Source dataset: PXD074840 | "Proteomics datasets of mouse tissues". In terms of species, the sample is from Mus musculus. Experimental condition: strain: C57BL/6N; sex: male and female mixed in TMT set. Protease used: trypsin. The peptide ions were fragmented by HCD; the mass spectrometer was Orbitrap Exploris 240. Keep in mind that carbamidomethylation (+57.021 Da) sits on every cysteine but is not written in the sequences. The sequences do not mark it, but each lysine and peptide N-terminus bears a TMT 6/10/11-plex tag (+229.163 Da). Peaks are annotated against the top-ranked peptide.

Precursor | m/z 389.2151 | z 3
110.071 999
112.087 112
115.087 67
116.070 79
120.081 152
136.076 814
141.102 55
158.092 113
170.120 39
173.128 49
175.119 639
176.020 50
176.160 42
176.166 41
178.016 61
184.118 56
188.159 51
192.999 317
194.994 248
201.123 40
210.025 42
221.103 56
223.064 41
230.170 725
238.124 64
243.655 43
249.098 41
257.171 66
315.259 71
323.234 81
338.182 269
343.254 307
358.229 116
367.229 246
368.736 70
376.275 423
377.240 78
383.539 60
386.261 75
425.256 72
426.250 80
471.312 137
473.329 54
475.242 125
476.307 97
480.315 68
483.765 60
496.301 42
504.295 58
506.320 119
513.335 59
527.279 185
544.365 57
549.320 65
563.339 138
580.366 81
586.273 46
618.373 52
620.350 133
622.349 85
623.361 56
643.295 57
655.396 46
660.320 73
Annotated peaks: y1 +R 175.119; y2 +Y 338.182; y3 +H 475.242; y3²⁺ 238.124; y5 +GQ 660.320; b1 +L 343.254; b2 +Y 506.320; b3 +G 563.339; y1-NH3 158.092; y4-NH3 586.273; y5-NH3 643.295; a1 315.259; prec-NH3³⁺ 383.539; immonium H 110.071; immonium R-NH3 112.087; immonium Y 136.076; cleaved tag 230.170
ID: LYGQHYR, probability 0.99
PTMs: only the fixed ones; Mass error: -0.7 ppm; Bonds covered: 6 of 6; Protein: Ectonucleoside triphosphate diphosphohydrolase 2 (Entpd2, O55026); Residues: 228-234; Taxon: Mus musculus; Precursor neutral mass: 1164.623 Da; Stretches of unproven order: none